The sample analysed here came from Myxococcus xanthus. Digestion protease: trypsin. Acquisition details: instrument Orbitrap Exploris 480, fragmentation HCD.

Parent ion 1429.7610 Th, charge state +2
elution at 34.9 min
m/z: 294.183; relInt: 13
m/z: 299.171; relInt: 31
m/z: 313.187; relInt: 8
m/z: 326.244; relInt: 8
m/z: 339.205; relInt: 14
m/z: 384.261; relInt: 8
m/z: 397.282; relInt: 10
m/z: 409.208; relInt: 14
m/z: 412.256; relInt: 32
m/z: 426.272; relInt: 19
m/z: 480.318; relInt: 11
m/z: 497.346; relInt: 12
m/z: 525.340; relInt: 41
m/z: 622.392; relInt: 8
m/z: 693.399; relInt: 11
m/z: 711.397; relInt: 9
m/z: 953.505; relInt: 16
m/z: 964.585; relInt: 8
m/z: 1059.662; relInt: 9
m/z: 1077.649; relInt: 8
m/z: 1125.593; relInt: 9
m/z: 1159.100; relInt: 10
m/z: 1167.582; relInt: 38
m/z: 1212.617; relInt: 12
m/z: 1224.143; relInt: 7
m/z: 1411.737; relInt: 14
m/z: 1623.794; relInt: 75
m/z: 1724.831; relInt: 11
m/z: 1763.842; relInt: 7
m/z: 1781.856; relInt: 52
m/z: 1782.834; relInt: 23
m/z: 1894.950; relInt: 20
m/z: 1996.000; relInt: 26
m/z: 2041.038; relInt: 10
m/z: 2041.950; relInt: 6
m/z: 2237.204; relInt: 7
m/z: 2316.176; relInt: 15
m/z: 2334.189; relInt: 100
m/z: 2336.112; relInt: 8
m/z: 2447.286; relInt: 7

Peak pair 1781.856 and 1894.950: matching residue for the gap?
The spacing of 113.094 matches leucine or isoleucine (L/I), whose residue mass is 113.084.

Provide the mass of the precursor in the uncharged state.
Multiplying (m/z − 1.00728) by 2 gives a neutral mass of 2857.507 Da.

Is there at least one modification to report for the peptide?
No.

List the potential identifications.
- VAQLLPLQTLGTPDQASTAGSTSLVDFK, probability 0.99

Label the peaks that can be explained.
294.183 = y2 +FK | 409.208 = y3 +D | 953.505 = y9 | 1125.593 = y11 +TA | 1212.617 = y12 +S | 1623.794 = y16 | 1724.831 = y17 +T | 1781.856 = y18 +G | 1894.950 = y19 +L | 1996.000 = y20 +T | 2334.189 = y23 +PLQ | 1167.582 = y23^2 | 2447.286 = y24 +L | 1224.143 = y24^2 | 299.171 = b3 +VAQ | 412.256 = b4 +L | 525.340 = b5 +L | 622.392 = b6 +P | 964.585 = b9 +LQT | 1077.649 = b10 +L | 1763.842 = y18-H2O | 2316.176 = y23-H2O | 1159.100 = y23-NH3^2 | 1059.662 = b10-H2O | 384.261 = a4 | 497.346 = a5 | 313.187 = internal AQL | 339.205 = internal PLQ | 426.272 = internal AQLL

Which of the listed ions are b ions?
b3, b4, b5, b6, b9 and b10.